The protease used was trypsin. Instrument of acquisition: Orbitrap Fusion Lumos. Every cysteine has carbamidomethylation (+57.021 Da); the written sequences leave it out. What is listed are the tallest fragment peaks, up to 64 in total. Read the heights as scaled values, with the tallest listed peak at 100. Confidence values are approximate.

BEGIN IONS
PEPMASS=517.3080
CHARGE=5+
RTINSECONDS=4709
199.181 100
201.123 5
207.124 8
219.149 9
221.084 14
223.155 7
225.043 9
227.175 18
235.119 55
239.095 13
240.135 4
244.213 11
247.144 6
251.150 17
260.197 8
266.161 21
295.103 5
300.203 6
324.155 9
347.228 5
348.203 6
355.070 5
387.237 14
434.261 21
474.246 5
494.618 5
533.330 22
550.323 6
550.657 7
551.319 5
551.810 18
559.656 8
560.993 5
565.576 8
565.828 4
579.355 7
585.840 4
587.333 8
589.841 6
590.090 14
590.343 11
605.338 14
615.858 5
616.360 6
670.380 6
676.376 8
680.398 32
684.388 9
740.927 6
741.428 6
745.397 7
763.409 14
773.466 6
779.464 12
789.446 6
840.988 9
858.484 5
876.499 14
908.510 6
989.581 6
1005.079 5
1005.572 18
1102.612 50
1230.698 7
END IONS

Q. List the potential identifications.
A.
1) LIPHIGSLASLLHKPPEVFVSSLK: 0.99

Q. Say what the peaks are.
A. 199.181 -> a2, 201.123 -> int. SL, 207.124 -> int. PH-CO, 219.149 -> int. VF-CO, 223.155 -> int. HI-CO, 227.175 -> b2, 235.119 -> int. PH, 247.144 -> int. VF, 251.150 -> int. HI, 260.197 -> y2, 266.161 -> int. HK, 324.155 -> int. PPE, 347.228 -> y3, 348.203 -> int. IPH, 434.261 -> y4, 533.330 -> y5, 551.810 -> y10(2+), 560.993 -> y15(3+), 605.338 -> int. PHIGSL, 615.858 -> y11(2+), 616.360 -> y11(2+) 13C, 670.380 -> y19(3+), 680.398 -> y6, 684.388 -> y12(2+), 740.927 -> y13(2+), 741.428 -> y13(2+) 13C, 779.464 -> y7, 840.988 -> y15(2+), 876.499 -> y16(2+), 908.510 -> y8, 989.581 -> b10, 1005.079 -> y19(2+), 1005.572 -> y9, 1102.612 -> y10, 1230.698 -> y11

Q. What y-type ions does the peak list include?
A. y2, y3, y4, y5, y6, y7, y8, y9, y10, y11, y12, y13, y15, y16 and y19.

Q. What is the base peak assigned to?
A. The ion a2 accounts for m/z 199.181: the first 2 residues (LI), charge 1+, minus CO.

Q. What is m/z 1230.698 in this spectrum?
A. m/z: 1230.698 | Ion: y11 | Description: the last 11 residues (KPPEVFVSSLK), charge 1+